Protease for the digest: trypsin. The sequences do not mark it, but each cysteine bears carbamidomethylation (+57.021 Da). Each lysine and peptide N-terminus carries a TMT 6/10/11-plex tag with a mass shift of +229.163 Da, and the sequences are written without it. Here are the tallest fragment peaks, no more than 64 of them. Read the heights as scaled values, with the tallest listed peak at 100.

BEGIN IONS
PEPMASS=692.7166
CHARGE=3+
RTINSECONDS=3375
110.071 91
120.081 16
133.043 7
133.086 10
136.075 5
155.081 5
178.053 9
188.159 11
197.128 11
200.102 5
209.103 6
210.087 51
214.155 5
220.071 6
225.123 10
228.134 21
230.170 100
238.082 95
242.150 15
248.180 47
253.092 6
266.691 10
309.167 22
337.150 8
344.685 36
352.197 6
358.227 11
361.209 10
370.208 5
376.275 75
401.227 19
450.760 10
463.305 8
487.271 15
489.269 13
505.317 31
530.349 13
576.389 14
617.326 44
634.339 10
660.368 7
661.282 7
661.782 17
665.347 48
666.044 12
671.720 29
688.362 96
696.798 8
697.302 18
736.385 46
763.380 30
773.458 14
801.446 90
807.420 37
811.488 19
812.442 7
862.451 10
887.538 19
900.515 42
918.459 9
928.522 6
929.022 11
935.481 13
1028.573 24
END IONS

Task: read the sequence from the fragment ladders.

Neutral mass 2075.128 Da (precursor m/z 692.7166, 3+).

y series, read from the C-terminus, starting from water plus a proton (19.018):
y1 376.275: +357.257 = K(+229.16)
y2 505.317: +129.042 = E
y3 665.347: +160.030 = C(+57.02)
y4 736.385: +71.038 = A
y5 807.420: +71.035 = A
y6 935.481: +128.061 = Q
From: last y ion; to: whole peptide (MH+); difference: 1140.65 = an open gap

b ladder, read from the N-terminal end, beginning with a proton (1.007):
b1 361.209: +360.202 = M with the terminal +229.16
b2 489.269: +128.060 = Q
b3 617.326: +128.057 = Q
b4 688.362: +71.036 = A
b5 801.446: +113.084 = L/I
b6 900.515: +99.069 = V
b7 1028.573: +128.058 = Q

Between the cleavages of b 1028.573 and y 935.481, by the precursor mass: 113.09 = L/I

Calculated mass 2075.127 Da; matched peptide MQQALVQLQAACEK. The ladders do not distinguish L from I.

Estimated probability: 0.99
Ions assigned: 376.275 is y1 +K | 505.317 is y2 +E | 665.347 is y3 +C | 736.385 is y4 +A | 807.420 is y5 +A | 935.481 is y6 +Q | 487.271 is y11^3 | 361.209 is b1 +M | 489.269 is b2 +Q | 617.326 is b3 +Q | 688.362 is b4 +A | 801.446 is b5 +L | 900.515 is b6 +V | 1028.573 is b7 +Q | 918.459 is y6-NH3 | 660.368 is a4 | 370.208 is internal QLQ | 133.043 is imm C(cam) | 230.170 is whole tag